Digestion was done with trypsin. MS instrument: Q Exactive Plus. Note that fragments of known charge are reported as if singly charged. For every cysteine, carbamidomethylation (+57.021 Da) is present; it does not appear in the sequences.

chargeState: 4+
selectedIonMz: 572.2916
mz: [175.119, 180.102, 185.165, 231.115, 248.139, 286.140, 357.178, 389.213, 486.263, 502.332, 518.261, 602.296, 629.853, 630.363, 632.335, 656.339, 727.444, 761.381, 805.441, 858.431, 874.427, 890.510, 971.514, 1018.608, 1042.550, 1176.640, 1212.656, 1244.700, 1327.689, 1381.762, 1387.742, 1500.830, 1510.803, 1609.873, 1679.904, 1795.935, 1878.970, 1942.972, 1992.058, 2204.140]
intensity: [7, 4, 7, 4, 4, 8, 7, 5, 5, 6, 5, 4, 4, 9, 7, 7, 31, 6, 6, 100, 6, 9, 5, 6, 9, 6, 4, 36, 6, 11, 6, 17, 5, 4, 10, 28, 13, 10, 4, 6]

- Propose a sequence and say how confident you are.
  ETLM(ox)DAVEHPEKYPQLTIR (very high)

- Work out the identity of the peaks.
  1244.700 = y10, 727.444 = y6, 1795.935 = y15, 1878.970 = y16-64, 1381.762 = y11, 1942.972 = y16, 890.510 = y7, 286.140 = DAV internal, 175.119 = y1, 805.441 = y13(2+), 1018.608 = y8, 502.332 = y4, 1510.803 = y12, 518.261 = PEKY internal, 1992.058 = y17-64, 1609.873 = y13

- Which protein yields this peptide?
  Autonomous glycyl radical cofactor (grcA, A0A7H8UED2), residues 81 to 99.

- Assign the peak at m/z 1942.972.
  The signal at m/z 1942.972 is annotated y16: the last 16 residues (MDAVEHPEKYPQLTIR), charge 1+.

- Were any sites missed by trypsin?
  Missed after K12; count 1.

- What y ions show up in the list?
  y1, y4, y6, y7, y8, y10, y11, y12, y13, y15 and y16.